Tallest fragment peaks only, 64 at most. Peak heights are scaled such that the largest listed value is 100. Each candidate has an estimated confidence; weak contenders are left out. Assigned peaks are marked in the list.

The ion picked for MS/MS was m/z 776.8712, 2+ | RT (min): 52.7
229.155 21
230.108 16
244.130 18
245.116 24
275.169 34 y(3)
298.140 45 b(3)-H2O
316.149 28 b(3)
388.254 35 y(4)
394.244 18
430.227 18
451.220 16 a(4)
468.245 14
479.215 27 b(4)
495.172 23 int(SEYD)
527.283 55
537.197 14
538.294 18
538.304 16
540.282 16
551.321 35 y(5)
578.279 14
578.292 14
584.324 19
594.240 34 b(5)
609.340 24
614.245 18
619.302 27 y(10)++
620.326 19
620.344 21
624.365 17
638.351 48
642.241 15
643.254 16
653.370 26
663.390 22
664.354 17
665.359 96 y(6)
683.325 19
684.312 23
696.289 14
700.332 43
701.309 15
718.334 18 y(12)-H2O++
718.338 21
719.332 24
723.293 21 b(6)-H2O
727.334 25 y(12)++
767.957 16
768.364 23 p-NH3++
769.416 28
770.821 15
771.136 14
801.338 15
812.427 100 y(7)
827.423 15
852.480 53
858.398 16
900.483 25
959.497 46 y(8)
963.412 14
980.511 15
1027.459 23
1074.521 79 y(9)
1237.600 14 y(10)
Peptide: VSEYDFFNYLAGK (prob. 99%)
Theoretical neutral mass: 1551.7246 Da | Error: +2.1 ppm | Intensity explained: 43% | Residues the ladder does not order: S2-E3, A11-K13

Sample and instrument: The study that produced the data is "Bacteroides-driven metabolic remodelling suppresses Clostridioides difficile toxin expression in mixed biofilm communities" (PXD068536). Species sampled: Phocaeicola dorei CL02T00C15. The study asks how Bacteroides species change Clostridioides difficile toxin expression in mixed biofilms. Proteomics compares Phocaeicola (Bacteroides) dorei biofilms grown alone with biofilms co-cultured with C. difficile, three biological replicates each. Digestion protease: trypsin. Recorded on timsTOF Pro.